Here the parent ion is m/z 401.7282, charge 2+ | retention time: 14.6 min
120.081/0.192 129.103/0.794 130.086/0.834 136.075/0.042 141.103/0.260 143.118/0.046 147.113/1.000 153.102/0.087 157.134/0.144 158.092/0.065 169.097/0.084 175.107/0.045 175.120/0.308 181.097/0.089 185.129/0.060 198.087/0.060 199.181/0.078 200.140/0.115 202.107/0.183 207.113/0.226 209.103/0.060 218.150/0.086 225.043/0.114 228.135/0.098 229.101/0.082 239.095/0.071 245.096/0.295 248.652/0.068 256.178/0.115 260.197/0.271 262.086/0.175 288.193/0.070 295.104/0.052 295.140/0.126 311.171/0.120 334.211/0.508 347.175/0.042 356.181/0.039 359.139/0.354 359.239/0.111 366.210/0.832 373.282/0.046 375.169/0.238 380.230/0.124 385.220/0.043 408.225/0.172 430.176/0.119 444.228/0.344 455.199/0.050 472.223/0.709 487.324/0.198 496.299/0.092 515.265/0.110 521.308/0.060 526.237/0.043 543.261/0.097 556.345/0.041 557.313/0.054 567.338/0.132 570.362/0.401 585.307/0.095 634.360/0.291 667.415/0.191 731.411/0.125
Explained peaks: y1 +K (147.113), y2 +I (260.197), y3 +I (373.282), y4 +N (487.324), y5 +M[Oxidation] (634.360), y6 +P (731.411), y6(2+) (366.210), b2 +AP (169.097), b4 +M[Oxidation]N (430.176), b5 +I (543.261), y1-H2O (129.103), y1-NH3 (130.086), y5-CH4SO (570.362), y6-CH4SO (667.415), y6-CH4SO(2+) (334.211), b5-NH3 (526.237), a2 (141.103), a5 (515.265), int. PM[Oxidation]N (359.139), int. M[Oxidation]NI (375.169), int. PM[Oxidation]NI (472.223), int. PM[Oxidation]NII (585.307)
Best match: APM[Oxidation]NIIK, very high, 99%
Modifications: oxidation on M3 | Molecular formula: C35H63N9O10S | Calculated monoisotopic mass: 801.4419 Da | Bond coverage: 6 of 6 | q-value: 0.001 | Neutral mass: 801.442 Da

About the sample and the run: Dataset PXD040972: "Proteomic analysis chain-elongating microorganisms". Recorded for this sample: organism: Clostridium kluyveri-dominated enrichment culture; material: cell pellet; medium: mineral medium. Cleavage enzyme: trypsin. For these measurements the instrument was Q Exactive and fragmentation was done by HCD.